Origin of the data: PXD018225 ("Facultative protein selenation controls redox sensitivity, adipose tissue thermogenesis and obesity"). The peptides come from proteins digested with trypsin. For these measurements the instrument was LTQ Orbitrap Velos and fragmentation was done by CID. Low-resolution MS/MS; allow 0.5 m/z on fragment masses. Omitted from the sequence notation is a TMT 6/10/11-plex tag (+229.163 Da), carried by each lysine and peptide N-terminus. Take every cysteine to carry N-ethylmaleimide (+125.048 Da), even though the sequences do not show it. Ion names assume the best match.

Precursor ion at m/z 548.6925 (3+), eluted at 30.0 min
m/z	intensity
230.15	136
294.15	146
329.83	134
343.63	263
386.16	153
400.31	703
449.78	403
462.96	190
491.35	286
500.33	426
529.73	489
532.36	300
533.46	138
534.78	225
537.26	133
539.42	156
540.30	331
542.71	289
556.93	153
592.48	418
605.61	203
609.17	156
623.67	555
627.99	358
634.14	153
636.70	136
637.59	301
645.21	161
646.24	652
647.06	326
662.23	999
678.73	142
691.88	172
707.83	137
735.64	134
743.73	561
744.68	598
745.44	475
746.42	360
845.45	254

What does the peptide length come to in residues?
Residue count: 11.

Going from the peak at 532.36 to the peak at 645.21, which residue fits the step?
It works out to 112.85, which fits leucine or isoleucine (L/I) (residue mass 113.08).

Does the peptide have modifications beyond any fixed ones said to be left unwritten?
No modification to report.

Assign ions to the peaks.
b(1)++ 294.15, b(3)++ 400.31, b(4)++ 449.78, b(5)-H2O++ 491.35, b(5)++ 500.33, y(10)++ 529.73, y(5) 532.36, y(5) isotope 533.46, precursor-H2O+++ 542.71, b(6)++ 556.93, b(7)++ 592.48, b(8)++ 627.99, y(6) 645.21, b(9)++ 691.88, b(10)++ 735.64, y(8) 845.45

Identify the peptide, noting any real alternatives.
  KVLVTLAAQSR: 99%

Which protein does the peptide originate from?
FAST kinase domain-containing protein 4 (Tbrg4, Q91YM4), residues 258 to 268.

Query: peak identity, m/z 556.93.
The ion b(6)++ accounts for m/z 556.93: the first 6 residues (KVLVTL), charge 2+.

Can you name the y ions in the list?
y5, y6, y8 and y10.

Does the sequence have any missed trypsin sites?
1 left uncut: after K1.